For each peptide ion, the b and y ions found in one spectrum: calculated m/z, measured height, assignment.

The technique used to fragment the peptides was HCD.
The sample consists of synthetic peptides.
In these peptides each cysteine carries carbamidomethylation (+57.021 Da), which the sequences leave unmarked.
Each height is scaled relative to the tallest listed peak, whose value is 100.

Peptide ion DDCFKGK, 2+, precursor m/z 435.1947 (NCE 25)
147.113|15.36 [y1]
204.134|47.73 [y2]
231.061|34.69 [b2]
320.168|80.52 [y5^2+]
332.229|17.30 [y3]
377.681|100.00 [y6^2+]
391.092|27.54 [b3]
479.298|56.40 [y4]
538.160|3.14 [b4]
639.328|84.77 [y5]
723.277|10.20 [b6]
754.355|9.48 [y6]

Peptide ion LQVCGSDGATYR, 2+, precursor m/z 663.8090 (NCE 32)
175.119|5.74 [y1]
242.150|100.00 [b2]
338.182|2.97 [y2]
341.218|12.89 [b3]
439.230|4.19 [y3]
493.703|8.47 [y9^2+]
501.249|0.92 [b4]
510.267|1.70 [y4]
543.238|2.15 [y10^2+]
558.270|0.18 [b5]
567.289|33.42 [y5]
607.267|0.50 [y11^2+]
645.302|0.40 [b6]
682.315|8.22 [y6]
760.329|0.21 [b7]
769.348|8.15 [y7]
826.369|42.63 [y8]
986.400|62.55 [y9]
1085.468|72.41 [y10]
1213.527|0.97 [y11]

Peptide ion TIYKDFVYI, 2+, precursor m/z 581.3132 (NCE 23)
132.102|29.66 [y1]
215.139|33.81 [b2]
295.165|69.97 [y2]
378.202|2.37 [b3]
434.234|4.50 [b7^2+]
515.766|6.78 [b8^2+]
621.324|2.19 [b5]
768.393|8.54 [b6]
784.424|4.81 [y6]
867.461|100.00 [b7]
947.487|80.86 [y7]
1030.524|41.89 [b8]
1060.571|0.96 [y8]

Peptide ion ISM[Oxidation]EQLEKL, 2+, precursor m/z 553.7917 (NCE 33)
132.102|8.73 [y1]
201.123|24.27 [b2]
260.197|51.03 [y2]
348.159|3.82 [b3]
389.239|18.03 [y3]
453.734|6.32 [y7^2+]
477.201|6.38 [b4]
488.244|3.92 [b8^2+]
497.250|12.66 [y8^2+]
502.324|22.02 [y4]
605.260|24.68 [b5]
630.382|14.16 [y5]
718.344|5.05 [b6]
759.425|36.30 [y6]
847.387|4.99 [b7]
906.460|38.04 [y7]
975.482|12.78 [b8]
993.492|100.00 [y8]

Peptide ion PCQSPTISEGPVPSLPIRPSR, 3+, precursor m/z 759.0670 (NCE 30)
175.119|5.24 [y1]
258.091|9.02 [b2]
359.204|3.20 [y3]
386.149|8.21 [b3]
473.181|15.82 [b4]
511.809|9.20 [y9^2+]
609.870|3.79 [y11^2+]
638.380|22.09 [y12^2+]
702.902|7.06 [y13^2+]
746.418|24.32 [y14^2+]
784.366|1.45 [b7]
802.960|7.73 [y15^2+]
853.483|4.94 [y16^2+]
902.010|100.00 [y17^2+]
945.526|9.66 [y18^2+]
1009.555|8.23 [y19^2+]
1022.611|2.49 [y9]
1089.570|4.36 [y20^2+]

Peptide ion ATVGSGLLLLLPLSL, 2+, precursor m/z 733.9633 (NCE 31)
132.102|11.82 [y1]
173.092|3.57 [b2]
219.134|45.00 [y2]
272.160|0.76 [b3]
329.182|2.17 [b4]
332.218|5.07 [y3]
416.214|1.11 [b5]
429.271|100.00 [y4]
473.235|0.98 [b6]
542.355|25.29 [y5]
586.320|4.64 [b7]
655.439|2.19 [y6]
699.404|8.97 [b8]
768.523|2.65 [y7]
812.488|12.74 [b9]
925.572|13.93 [b10]
1038.656|6.86 [b11]
1135.708|1.06 [b12]

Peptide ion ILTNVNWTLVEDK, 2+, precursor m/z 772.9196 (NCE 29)
147.113|8.44 [y1]
227.175|64.75 [b2]
262.140|26.54 [y2]
328.223|12.21 [b3]
391.182|28.59 [y3]
442.266|6.21 [b4]
490.251|29.98 [y4]
541.334|11.11 [b5]
603.335|21.35 [y5]
655.377|2.98 [b6]
659.836|3.78 [y11^2+]
704.383|38.57 [y6]
841.457|1.92 [b7]
890.462|41.92 [y7]
942.504|2.74 [b8]
1004.505|100.00 [y8]
1103.573|33.74 [y9]
1217.616|33.94 [y10]
1318.664|82.28 [y11]
1431.748|6.15 [y12]

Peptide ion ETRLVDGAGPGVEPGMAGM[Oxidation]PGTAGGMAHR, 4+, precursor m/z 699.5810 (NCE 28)
175.119|11.92 [y1]
312.178|3.76 [y2]
314.653|1.31 [y6^2+]
350.171|1.61 [y7^2+]
387.199|1.66 [b3]
450.233|3.53 [b9^2+]
477.732|20.32 [y10^2+]
498.759|3.56 [b10^2+]
505.560|10.27 [y16^3+]
514.255|2.68 [y4]
527.270|11.68 [b11^2+]
551.250|1.37 [y11^2+]
571.277|5.40 [y5]
576.804|2.51 [b12^2+]
579.761|3.20 [y12^2+]
615.279|8.36 [y13^2+]
628.298|24.13 [y6]
641.325|3.20 [b13^2+]
680.800|3.58 [y14^2+]
709.310|6.90 [y15^2+]
714.378|18.12 [b6]
757.837|100.00 [y16^2+]
771.400|6.87 [b7]
800.383|10.69 [y8]
822.358|5.17 [y17^2+]
842.437|27.42 [b8]
857.405|6.38 [y9]
889.425|1.88 [y28^3+]
899.458|49.93 [b9]
948.929|2.74 [y20^2+]
954.457|59.18 [y10]
1053.532|26.49 [b11]
1101.493|3.11 [y11]
1152.601|6.60 [b12]
1158.514|6.27 [y12]
1229.551|2.35 [y13]
1281.643|15.76 [b13]

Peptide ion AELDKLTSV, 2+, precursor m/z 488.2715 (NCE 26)
118.086|17.07 [y1]
201.087|100.00 [b2]
205.118|32.32 [y2]
306.166|4.14 [y3]
314.171|5.63 [b3]
386.216|0.85 [b7^2+]
388.232|9.34 [y7^2+]
419.250|2.33 [y4]
429.198|3.12 [b4]
429.732|1.33 [b8^2+]
452.753|1.59 [y8^2+]
547.345|9.40 [y5]
557.293|2.54 [b5]
662.372|38.38 [y6]
670.377|6.78 [b6]
771.425|14.45 [b7]
775.456|95.65 [y7]
858.457|9.04 [b8]
904.499|3.84 [y8]

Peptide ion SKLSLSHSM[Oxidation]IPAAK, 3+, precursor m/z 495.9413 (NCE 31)
147.113|36.57 [y1]
216.134|45.46 [b2]
218.150|11.22 [y2]
289.187|2.85 [y3]
329.218|16.10 [b3]
367.199|2.56 [y7^2+]
377.216|6.74 [b7^2+]
386.240|32.81 [y4]
420.732|2.40 [b8^2+]
435.729|11.70 [y8^2+]
479.245|20.53 [y9^2+]
494.250|4.68 [b9^2+]
499.324|5.02 [y5]
535.787|12.61 [y10^2+]
550.792|10.75 [b10^2+]
579.303|60.25 [y11^2+]
599.318|5.15 [b11^2+]
634.837|5.96 [b12^2+]
635.845|100.00 [y12^2+]
646.359|7.51 [y6]
699.892|2.73 [y13^2+]
733.391|21.37 [y7]
870.450|6.85 [y8]
957.482|7.35 [y9]

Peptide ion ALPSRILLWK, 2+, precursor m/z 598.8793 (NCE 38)
147.113|33.74 [y1]
185.128|9.92 [b2]
333.192|27.20 [y2]
446.276|5.51 [y3]
506.819|39.45 [y8^2+]
525.314|7.56 [b5]
559.360|2.34 [y4]
563.361|4.56 [y9^2+]
638.398|6.93 [b6]
751.482|22.14 [b7]
828.545|1.74 [y6]
864.567|47.05 [b8]
915.577|8.20 [y7]
1012.630|100.00 [y8]
1050.646|8.29 [b9]

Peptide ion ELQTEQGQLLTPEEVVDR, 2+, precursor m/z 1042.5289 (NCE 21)
175.119|5.07 [y1]
243.134|0.53 [b2]
290.146|8.06 [y2]
371.193|6.49 [b3]
389.214|9.60 [y3]
472.240|3.69 [b4]
488.283|5.06 [y4]
601.283|9.08 [b5]
617.325|3.11 [y5]
729.341|9.11 [b6]
742.391|1.46 [y13^2+]
746.368|1.22 [y6]
786.363|4.64 [b7]
806.912|0.67 [y14^2+]
843.421|100.00 [y7]
857.436|3.40 [y15^2+]
914.421|11.27 [b8]
921.466|7.83 [y16^2+]
944.468|71.63 [y8]
978.008|0.52 [y17^2+]
1027.505|18.99 [b9]
1057.552|28.47 [y9]
1140.589|26.44 [b10]
1170.636|16.99 [y10]
1241.637|27.15 [b11]
1298.695|4.70 [y11]
1338.690|0.86 [b12]
1355.717|16.03 [y12]
1483.775|9.65 [y13]
1596.775|0.53 [b14]
1612.818|3.13 [y14]
1695.844|1.11 [b15]
1713.865|2.77 [y15]
1794.912|1.31 [b16]
1909.939|0.42 [b17]

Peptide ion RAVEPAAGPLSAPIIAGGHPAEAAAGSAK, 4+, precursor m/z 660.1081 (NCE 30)
147.113|3.81 [y1]
218.150|2.42 [y2]
228.632|0.47 [b4^2+]
277.158|6.01 [b5^2+]
305.182|1.93 [y3]
312.677|5.80 [b6^2+]
327.214|2.80 [b3]
348.195|9.27 [b7^2+]
362.203|4.17 [y4]
376.706|18.26 [b8^2+]
425.233|20.64 [b9^2+]
433.241|2.97 [y5]
436.727|4.85 [y10^2+]
456.257|18.42 [b4]
481.775|7.87 [b10^2+]
504.278|2.16 [y6]
505.257|2.37 [y11^2+]
506.607|18.27 [y17^3+]
525.291|9.27 [b11^2+]
530.286|1.32 [y18^3+]
533.767|0.83 [y12^2+]
560.809|1.80 [b12^2+]
562.278|6.52 [y13^2+]
575.315|3.59 [y7]
597.797|15.05 [y14^2+]
609.336|0.64 [b13^2+]
624.346|28.86 [b6]
629.343|17.77 [y21^3+]
648.350|3.00 [y22^3+]
654.339|30.00 [y15^2+]
695.383|32.84 [b7]
704.357|2.06 [y8]
710.881|6.02 [y16^2+]
752.405|82.23 [b8]
759.407|100.00 [y17^2+]
759.410|100.00 [b25^3+]
775.394|1.83 [y9]
794.926|17.19 [y18^2+]
838.442|30.91 [y19^2+]
872.447|18.26 [y10]
894.984|6.13 [y20^2+]
943.510|6.26 [y21^2+]
962.542|2.60 [b10]
972.021|3.05 [y22^2+]
1007.539|0.86 [y23^2+]
1009.506|2.22 [y11]
1049.574|1.70 [b11]
1066.528|2.35 [y12]
1120.611|5.81 [b12]
1123.549|7.88 [y13]
1194.586|6.98 [y14]
1307.670|2.58 [y15]
1420.754|0.54 [y16]
1517.807|1.16 [y17]

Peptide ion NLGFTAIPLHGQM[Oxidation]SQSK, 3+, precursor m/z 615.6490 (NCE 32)
147.113|13.04 [y1]
225.121|2.68 [y4^2+]
228.134|78.27 [b2]
234.145|10.02 [y2]
285.156|31.57 [b3]
362.203|1.60 [y3]
432.224|2.05 [b4]
449.235|4.52 [y4]
459.709|27.17 [y8^2+]
516.251|5.56 [y9^2+]
533.272|17.94 [b5]
564.777|100.00 [y10^2+]
596.271|4.91 [y5]
604.309|2.67 [b6]
621.319|20.70 [y11^2+]
656.838|12.70 [y12^2+]
707.361|25.34 [y13^2+]
780.896|7.86 [y14^2+]
781.351|27.32 [y7]
809.406|36.21 [y15^2+]
918.410|16.37 [y8]
1031.494|6.05 [y9]
1128.547|91.31 [y10]
1241.631|2.01 [y11]